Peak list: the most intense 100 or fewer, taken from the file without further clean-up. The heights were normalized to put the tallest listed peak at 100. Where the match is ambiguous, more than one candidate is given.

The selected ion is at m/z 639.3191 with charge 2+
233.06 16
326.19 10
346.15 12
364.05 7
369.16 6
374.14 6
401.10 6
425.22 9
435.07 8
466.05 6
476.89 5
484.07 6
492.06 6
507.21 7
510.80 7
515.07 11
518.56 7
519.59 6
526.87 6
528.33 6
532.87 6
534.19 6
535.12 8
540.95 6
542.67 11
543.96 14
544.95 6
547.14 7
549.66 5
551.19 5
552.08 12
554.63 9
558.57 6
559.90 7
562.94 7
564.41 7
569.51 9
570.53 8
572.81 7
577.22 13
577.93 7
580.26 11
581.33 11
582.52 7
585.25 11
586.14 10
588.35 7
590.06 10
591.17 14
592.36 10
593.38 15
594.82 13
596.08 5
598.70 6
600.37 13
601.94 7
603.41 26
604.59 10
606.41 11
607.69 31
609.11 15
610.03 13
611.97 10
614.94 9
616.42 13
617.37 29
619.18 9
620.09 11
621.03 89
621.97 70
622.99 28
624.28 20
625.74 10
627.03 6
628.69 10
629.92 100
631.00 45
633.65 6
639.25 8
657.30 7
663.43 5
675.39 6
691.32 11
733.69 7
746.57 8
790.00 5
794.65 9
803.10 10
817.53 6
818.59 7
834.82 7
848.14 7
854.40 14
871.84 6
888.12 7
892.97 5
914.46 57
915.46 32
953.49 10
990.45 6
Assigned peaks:
m/z 603.41: y5
m/z 817.53: y7 +DV
m/z 914.46: y8 +P
m/z 364.05: b3 +M[Dioxidation]SL
m/z 675.39: b6 +PDV
m/z 233.06: b2-18
m/z 346.15: b3-18
m/z 657.30: b6-18
m/z 629.92: precursor-18^2
m/z 604.59: y5 iso1
m/z 915.46: y8 iso1
Proposed peptide: M[Dioxidation]SLPDVDLDLK (prob. 0.30) / something else (prob. 0.70)
Neutral mass: 1276.624 Da

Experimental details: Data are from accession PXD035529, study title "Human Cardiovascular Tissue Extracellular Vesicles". Proteins were cut into peptides with trypsin. Precursors were fragmented using CID; instrument: Orbitrap Fusion Lumos. The fragment scans are low resolution (about ±0.5 m/z).